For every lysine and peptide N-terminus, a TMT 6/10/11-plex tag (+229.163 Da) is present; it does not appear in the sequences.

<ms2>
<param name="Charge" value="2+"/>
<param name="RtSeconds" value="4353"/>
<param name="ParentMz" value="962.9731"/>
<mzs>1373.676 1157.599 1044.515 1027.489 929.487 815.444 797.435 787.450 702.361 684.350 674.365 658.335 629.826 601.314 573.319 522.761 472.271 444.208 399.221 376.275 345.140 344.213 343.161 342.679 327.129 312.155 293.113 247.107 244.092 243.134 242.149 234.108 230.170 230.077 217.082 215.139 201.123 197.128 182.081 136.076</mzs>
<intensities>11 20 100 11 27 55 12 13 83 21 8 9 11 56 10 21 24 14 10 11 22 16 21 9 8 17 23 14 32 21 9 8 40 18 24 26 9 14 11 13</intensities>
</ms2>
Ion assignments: 182.081 = y1 | 344.213 = b1 | 472.271 = b2 | 601.314 = b3 | 702.361 = b4 | 815.444 = b5 | 929.487 = b6 | 1044.515 = b7 | 1157.599 = b8 | 1373.676 = b10 | 293.113 = y2-H2O | 684.350 = b4-H2O | 797.435 = b5-H2O | 1027.489 = b7-NH3 | 573.319 = a3 | 674.365 = a4 | 787.450 = a5 | 197.128 = internal TI-H2O | 215.139 = internal TI | 217.082 = internal TD | 230.077 = internal ND | 242.149 = internal QL | 243.134 = internal LE | 244.092 = internal DQ | 327.129 = internal TDQ-H2O | 343.161 = internal IND | 345.140 = internal TDQ | 444.208 = internal TIND | 136.076 = Imm-Y | 230.170 = whole tag
Best candidate: NQETINDLTDQLEY
Conf.: 99%
Formula: C79[13C]4H130N19[15N]O32
Calculated monoisotopic mass: 1923.9265 Da
Mass error: +2.7 ppm
Matched intensity: 86%
Backbone bonds with an ion: 10 of 13
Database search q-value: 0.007
Source protein: Paramyosin (A0A286QYA2)
Position in protein: 118-131
Termini: one end was not made by the enzyme
Order taken from the database: T9-D10, Q11-E13

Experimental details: Sampled organism(s): Haliotis discus hannai. Conditions of this sample: run type: fraction series; material: cerebral ganglion; time of day: 00:00 (group D) and 12:00 (group L) mixed in TMT set. Protein digestion was performed with trypsin. Instrument: LTQ FT (fragmentation by HCD).